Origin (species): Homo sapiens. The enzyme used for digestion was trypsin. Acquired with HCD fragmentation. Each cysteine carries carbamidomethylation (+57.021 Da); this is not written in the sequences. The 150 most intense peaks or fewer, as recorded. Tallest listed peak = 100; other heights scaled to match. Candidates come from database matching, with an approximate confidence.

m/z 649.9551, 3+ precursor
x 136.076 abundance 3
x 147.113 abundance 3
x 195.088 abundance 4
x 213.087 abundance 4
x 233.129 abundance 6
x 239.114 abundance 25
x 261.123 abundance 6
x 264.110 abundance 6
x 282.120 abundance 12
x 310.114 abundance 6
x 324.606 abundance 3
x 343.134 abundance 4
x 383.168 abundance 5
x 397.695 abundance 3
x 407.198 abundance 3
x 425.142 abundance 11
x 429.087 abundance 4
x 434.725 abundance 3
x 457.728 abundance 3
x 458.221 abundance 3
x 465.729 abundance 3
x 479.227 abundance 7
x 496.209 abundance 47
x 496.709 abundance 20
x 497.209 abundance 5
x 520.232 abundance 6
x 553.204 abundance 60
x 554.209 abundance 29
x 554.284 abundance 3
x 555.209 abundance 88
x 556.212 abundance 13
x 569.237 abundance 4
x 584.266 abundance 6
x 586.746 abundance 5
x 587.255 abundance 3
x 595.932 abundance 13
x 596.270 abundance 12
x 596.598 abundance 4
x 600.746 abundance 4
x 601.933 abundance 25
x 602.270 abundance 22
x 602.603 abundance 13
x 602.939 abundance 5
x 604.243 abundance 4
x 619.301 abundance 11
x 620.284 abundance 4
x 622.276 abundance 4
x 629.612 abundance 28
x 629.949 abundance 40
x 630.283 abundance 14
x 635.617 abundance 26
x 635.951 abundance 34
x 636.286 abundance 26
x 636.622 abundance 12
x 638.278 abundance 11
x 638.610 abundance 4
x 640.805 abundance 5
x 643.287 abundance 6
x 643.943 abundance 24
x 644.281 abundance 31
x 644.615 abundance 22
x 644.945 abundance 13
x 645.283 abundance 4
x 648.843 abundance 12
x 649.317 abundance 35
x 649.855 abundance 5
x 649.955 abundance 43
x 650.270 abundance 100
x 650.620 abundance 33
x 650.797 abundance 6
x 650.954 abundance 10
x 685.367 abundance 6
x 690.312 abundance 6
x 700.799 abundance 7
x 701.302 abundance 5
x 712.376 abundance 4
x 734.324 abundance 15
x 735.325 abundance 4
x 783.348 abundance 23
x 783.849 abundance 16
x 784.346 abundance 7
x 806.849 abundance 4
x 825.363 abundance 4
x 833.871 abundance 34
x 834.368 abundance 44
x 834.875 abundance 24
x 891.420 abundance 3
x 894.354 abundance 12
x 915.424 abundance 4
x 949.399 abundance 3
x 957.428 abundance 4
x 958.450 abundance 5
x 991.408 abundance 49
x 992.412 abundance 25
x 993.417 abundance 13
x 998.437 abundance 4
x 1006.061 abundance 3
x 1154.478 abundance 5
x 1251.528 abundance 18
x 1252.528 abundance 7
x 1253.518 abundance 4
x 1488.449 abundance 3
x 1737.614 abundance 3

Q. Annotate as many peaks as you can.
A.
y4+	520.232
y5+	619.301
y6+	734.324
y7+	894.354
y8+	991.408
y8++	496.209
y9+	1154.478
y10+	1251.528
y11++	690.312
y13++	783.348
y14++	833.871
y15+++	601.933
b2+	282.120
b3+	383.168
b5+	569.237
b7++	397.695
b8++	479.227
y14-NH3++	825.363
b2-H2O+	264.110
parent-H2O+++	643.943
parent+++	649.955
imm(Y)	136.076
y8++ M+1	496.709
y8++ M+2	497.209
y15+++ M+1	602.270
y15+++ M+2	602.603
y15+++ M+3	602.939
parent-H2O+++ M+1	644.281
parent-H2O+++ M+2	644.615
parent-H2O+++ M+3	644.945
y6+ M+1	735.325
y13++ M+1	783.849
y13++ M+2	784.346
y14++ M+1	834.368
y14++ M+2	834.875
y8+ M+1	992.412
y8+ M+2	993.417
y10+ M+1	1252.528

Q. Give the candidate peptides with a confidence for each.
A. [+43.0058]-THTGEKPYPCDVCGQR [almost certain]